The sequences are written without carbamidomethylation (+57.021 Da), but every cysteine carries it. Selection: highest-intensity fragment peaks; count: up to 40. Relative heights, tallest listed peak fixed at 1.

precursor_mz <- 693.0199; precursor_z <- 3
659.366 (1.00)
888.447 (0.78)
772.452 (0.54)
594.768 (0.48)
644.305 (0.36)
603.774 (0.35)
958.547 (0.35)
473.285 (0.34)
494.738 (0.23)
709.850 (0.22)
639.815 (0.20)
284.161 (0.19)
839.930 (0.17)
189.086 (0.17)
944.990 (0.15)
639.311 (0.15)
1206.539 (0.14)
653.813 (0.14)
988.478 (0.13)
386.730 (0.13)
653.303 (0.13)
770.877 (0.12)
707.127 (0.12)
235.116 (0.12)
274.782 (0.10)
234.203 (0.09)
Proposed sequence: TSLPHWHEMSVIWGQLR
Probability: 0.99
Mods: none | Monoisotopic mass: 2076.0363 Da | Mass error: +0.7 ppm | Matched intensity: 85% | Bonds covered: 9 of 16 | Species: Ferrimicrobium acidiphilum | Observed mass: 2076.038 Da | Stretches of unproven order: T1-S2, H5-E8, G14-R17
Annotated peaks:
473.285: y4
659.366: y5
772.452: y6
386.730: y6++
958.547: y8
839.930: y13++
888.447: y14++
944.990: y15++
189.086: b2
988.478: b8
494.738: b8++
1206.539: b10
603.774: b10++
653.303: b11++
709.850: b12++
284.161: b3-H2O
594.768: b10-H2O++
644.305: b11-H2O++

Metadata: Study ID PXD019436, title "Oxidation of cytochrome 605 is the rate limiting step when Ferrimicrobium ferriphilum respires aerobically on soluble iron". The sample material stems from Ferrimicrobium acidiphilum DSM 19497. Recorded for this sample: strain: DSM 19497; material: cells. Cleaved with trypsin. Mass spectrometer Orbitrap Fusion, fragmentation HCD.